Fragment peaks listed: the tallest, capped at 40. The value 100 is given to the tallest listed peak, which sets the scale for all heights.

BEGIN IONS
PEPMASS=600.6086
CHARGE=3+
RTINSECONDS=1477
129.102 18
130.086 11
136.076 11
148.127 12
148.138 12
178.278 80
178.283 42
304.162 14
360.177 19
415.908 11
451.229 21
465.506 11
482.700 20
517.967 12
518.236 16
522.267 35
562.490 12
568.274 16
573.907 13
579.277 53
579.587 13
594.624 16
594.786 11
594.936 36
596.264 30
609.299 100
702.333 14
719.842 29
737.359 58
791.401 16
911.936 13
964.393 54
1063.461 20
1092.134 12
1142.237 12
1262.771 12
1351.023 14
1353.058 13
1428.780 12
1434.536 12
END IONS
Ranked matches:
#1 M[Oxidation]DVTKEEDVQSAFER (near certain)
Modifications: oxidation on M1
Calculated mass: 1798.8043 Da
Share of listed intensity explained: 52%
Protein match: Uncharacterized oxidoreductase YuxG (yuxG, P40747)
Taxon: Bacillus subtilis
Order taken from the database: M1-V3, T4-D8, E14-R15
Peak annotations:
y5 609.30
y6 737.36
b8 964.39
precursor-CH4SO+++ 579.28
precursor-NH3+++ 594.94
y4 522.27
b10++ 596.26
y12++ 719.84
y3 451.23
b8++ 482.70
b9 1063.46
y6-H2O++ 360.18
y2 304.16

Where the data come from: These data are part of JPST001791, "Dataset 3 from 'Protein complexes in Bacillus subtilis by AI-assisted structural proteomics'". Derived from Bacillus subtilis subsp. subtilis str. 168. In-cell crosslinking mass spectrometry with the cleavable crosslinker DSSO was used to map protein-protein interactions in Bacillus subtilis. For this dataset the soluble proteome of crosslinked cells was separated by protein size exclusion chromatography into pools, each digested, with crosslinked peptides enriched and fractionated by cation exchange and peptide size exclusion chromatography before LC-MS; results were used to validate AlphaFold-Multimer models. Recorded for this sample: strain: 168; material: cells, soluble proteome; treatment: in-cell crosslinking with DSSO; extract: crosslinked peptides enriched by cation exchange and size exclusion chromatography. The protease used was trypsin. The mass spectrometer was Orbitrap Fusion Lumos.